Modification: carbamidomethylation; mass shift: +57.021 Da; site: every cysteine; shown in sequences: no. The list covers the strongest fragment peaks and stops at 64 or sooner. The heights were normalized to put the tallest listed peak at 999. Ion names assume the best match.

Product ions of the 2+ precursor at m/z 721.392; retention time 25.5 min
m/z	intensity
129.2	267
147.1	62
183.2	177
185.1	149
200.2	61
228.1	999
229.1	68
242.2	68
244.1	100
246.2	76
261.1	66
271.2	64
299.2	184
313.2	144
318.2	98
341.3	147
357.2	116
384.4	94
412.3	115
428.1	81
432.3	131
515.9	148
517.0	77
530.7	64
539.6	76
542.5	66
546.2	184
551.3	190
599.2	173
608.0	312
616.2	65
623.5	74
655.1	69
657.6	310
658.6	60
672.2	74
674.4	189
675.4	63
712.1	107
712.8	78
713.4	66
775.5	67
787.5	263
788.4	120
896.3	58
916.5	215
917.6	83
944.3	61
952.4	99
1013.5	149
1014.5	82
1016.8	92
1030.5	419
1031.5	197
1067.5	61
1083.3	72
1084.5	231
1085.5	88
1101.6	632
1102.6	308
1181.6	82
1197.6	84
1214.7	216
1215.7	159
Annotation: 147.1 (y1) | 261.1 (y2) | 318.2 (y3) | 432.3 (y4) | 546.2 (y5) | 674.4 (y6) | 787.5 (y7) | 916.5 (y8) | 1030.5 (y9) | 515.9 (y9(2+)) | 1101.6 (y10) | 551.3 (y10(2+)) | 1214.7 (y11) | 608.0 (y11(2+)) | 657.6 (y12(2+)) | 129.2 (b2) | 228.1 (b3) | 341.3 (b4) | 412.3 (b5) | 1181.6 (b12) | 244.1 (y2-NH3) | 1013.5 (y9-NH3) | 1084.5 (y10-NH3) | 1197.6 (y11-NH3) | 200.2 (a3) | 313.2 (a4) | 384.4 (a5) | 675.4 (y6+i) | 788.4 (y7+i) | 917.6 (y8+i) | 1014.5 (y9-NH3+i) | 1031.5 (y9+i) | 1085.5 (y10-NH3+i) | 1102.6 (y10+i) | 1215.7 (y11+i)
Likeliest peptide: GAVLANELKNNGNK (0.99)
Chemical formula: C60H104N20O21; Matched intensity: 73%; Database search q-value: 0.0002; Observed mass: 1440.769 Da

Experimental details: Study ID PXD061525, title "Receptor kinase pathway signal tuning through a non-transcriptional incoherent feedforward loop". The sample was sourced from Arabidopsis thaliana. The sample: treatment: mock; material: seedlings; time: 2 h treatment; extract: anti-GFP immunoprecipitate, MAKR5 gel band 60-100 kDa. Digested with trypsin. Mass spectrometer: Orbitrap Fusion. Expect fragment mass errors of up to 0.5 m/z.